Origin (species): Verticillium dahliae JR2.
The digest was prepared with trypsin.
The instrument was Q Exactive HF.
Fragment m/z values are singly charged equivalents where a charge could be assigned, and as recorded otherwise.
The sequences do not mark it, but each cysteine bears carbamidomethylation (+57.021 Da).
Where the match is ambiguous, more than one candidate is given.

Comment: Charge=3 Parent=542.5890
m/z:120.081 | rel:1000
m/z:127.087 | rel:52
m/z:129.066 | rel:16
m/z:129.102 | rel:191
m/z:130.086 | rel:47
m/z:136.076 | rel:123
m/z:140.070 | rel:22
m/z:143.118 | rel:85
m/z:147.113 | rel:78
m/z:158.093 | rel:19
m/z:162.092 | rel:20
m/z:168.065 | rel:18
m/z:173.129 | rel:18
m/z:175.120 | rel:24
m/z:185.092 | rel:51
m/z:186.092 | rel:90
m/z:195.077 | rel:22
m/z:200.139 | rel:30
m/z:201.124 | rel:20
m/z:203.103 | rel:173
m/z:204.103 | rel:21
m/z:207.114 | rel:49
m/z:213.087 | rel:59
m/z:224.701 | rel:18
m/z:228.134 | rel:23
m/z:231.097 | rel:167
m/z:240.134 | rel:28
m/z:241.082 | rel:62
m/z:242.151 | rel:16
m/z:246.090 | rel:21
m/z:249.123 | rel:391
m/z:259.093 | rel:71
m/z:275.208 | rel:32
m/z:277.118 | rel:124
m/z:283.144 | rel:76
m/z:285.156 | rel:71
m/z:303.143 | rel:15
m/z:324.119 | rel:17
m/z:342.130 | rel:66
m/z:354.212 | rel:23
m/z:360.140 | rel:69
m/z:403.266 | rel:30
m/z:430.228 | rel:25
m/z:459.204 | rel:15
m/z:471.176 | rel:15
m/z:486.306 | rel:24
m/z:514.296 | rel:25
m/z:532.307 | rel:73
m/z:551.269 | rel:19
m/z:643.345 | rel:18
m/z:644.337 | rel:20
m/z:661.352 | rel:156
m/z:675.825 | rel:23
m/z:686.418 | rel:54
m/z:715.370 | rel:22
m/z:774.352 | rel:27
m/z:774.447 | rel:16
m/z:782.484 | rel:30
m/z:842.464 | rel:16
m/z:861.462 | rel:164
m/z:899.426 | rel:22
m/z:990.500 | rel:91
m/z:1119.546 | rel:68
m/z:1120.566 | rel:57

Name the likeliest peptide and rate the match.
FETEEESLEEQKK, confident

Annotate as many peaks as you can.
120.08 immonium F; 129.10 y1-18; 130.09 y1-17; 147.11 y1; 173.13 int(SL-28); 201.12 int(SL); 203.10 int(ET-28); 213.09 int(ET-18); 231.10 int(ET); 241.08 int(EE-18); 249.12 a2; 259.09 int(EE); 275.21 y2; 277.12 b2; 342.13 int(ETE-18); 360.14 int(ETE); 403.27 y3; 514.30 y4-18; 532.31 y4; 551.27 y9-18(2+); 643.35 y5-18; 644.34 y5-17; 661.35 y5; 774.45 y6; 861.46 y7; 990.50 y8; 1119.55 y9

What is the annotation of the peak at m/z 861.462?
Ion: y7. m/z: 861.462. Corresponds to the last 7 residues (SLEEQKK), charge 1+.

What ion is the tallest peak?
It is immonium F at m/z 120.081: the immonium ion of phenylalanine.

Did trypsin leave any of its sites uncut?
Yes, 1: after K12.